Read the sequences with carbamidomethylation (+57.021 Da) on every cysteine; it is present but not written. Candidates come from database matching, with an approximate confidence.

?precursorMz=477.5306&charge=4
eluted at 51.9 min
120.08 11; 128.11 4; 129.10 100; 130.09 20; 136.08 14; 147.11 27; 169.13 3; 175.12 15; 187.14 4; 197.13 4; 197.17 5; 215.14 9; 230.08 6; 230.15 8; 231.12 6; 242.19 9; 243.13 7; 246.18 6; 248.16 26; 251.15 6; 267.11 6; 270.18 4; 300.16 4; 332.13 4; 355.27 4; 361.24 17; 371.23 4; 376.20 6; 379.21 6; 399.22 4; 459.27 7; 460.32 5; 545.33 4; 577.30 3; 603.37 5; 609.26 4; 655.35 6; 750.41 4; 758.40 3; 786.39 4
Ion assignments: y1 147.11; y2 248.16; y3 361.24; b2 242.19; b3 355.27; y1-H2O 129.10; y1-NH3 130.09; y2-H2O 230.15; y7-NH3 786.39; b3-H2O^2 169.13; internal KIE 371.23
Ranking:
1. IKIEIKHEINDNVLTK, probability 90%
Precursor neutral mass: 1906.093 Da | Order not shown by the fragments: I1-K2, E4-V13

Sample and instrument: The biological material was derived from Treponema denticola ATCC 35405. Experimental condition: strain: ATCC 35405. Digest: trypsin. The mass spectrometer used was Q Exactive, with HCD as the fragmentation method.